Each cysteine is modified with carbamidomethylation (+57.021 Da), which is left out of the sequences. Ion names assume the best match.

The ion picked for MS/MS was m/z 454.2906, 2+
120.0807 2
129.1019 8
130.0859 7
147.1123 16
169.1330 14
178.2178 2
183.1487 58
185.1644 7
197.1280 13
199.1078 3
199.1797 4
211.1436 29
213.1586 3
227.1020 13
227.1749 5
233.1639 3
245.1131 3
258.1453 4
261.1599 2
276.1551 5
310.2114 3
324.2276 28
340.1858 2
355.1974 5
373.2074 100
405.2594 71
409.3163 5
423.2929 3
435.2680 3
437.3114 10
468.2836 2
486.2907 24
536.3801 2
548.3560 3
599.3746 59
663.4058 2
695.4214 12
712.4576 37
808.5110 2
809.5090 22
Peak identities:
m/z 435.2680: y3
m/z 548.3560: y4
m/z 695.4214: y5
m/z 808.5110: y6
m/z 213.1586: b2
m/z 185.1644: a2
m/z 120.0807: imm(F)
Peptide matches:
#1 VLFILFR 90%
Modifications: none
Formula: C47H74N10O8
Precursor mass error: -2.7 ppm
Matched intensity: 5%
Cleavages seen: 4 of 6
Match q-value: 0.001
Protein match: WD repeat-containing protein 81 (WDR81, Q562E7)
Protein positions: 260-266
Observed mass: 906.567 Da
Order taken from the database: L5-R7

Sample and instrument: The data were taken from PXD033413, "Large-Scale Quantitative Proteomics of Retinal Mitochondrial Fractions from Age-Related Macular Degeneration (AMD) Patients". Taxon: Homo sapiens. Sample conditions: material: retinal pigment epithelium, organelle-enriched fraction; clinical group: early AMD (Minnesota Grading System stage 2). The protease here was trypsin. Spectra from Orbitrap Fusion Lumos.